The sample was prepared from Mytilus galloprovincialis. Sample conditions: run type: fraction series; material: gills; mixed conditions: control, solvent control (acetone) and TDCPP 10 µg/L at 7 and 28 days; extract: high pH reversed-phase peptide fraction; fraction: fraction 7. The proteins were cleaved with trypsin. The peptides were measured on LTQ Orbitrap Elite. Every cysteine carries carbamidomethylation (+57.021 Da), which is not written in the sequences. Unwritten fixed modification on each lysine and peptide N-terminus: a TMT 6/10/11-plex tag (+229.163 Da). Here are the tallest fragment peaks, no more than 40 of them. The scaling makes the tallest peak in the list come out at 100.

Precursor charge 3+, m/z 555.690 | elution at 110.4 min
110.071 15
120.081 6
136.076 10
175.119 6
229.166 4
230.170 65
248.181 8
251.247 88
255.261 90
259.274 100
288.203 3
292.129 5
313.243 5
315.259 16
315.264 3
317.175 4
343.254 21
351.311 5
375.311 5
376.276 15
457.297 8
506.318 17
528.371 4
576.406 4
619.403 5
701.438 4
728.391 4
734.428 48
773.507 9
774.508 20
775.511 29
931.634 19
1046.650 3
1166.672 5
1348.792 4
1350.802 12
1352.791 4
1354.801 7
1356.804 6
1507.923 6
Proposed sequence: LYLDPTKK
Est. probability: 99%
Matched intensity: 31%
Cleavages seen: 5 of 7
Neutral mass: 1664.048 Da
Order not fixed by the main ion series: P5-K7
Peaks accounted for:
110.071 15 ?
120.081 6 ?
136.076 10 imm. Y
175.119 6 ?
229.166 4 ?
230.170 65 tag ion
248.181 8 ?
251.247 88 ?
255.261 90 ?
259.274 100 ?
288.203 3 ?
292.129 5 ?
313.243 5 ?
315.259 16 a1
315.264 3 ?
317.175 4 ?
343.254 21 b1
351.311 5 ?
375.311 5 ?
376.276 15 y1
457.297 8 ?
506.318 17 b2
528.371 4 ?
576.406 4 ?
619.403 5 b3
701.438 4 ?
728.391 4 ?
734.428 48 b4
773.507 9 ?
774.508 20 ?
775.511 29 ?
931.634 19 y4
1046.650 3 ?
1166.672 5 ?
1348.792 4 ?
1350.802 12 ?
1352.791 4 ?
1354.801 7 ?
1356.804 6 ?
1507.923 6 ?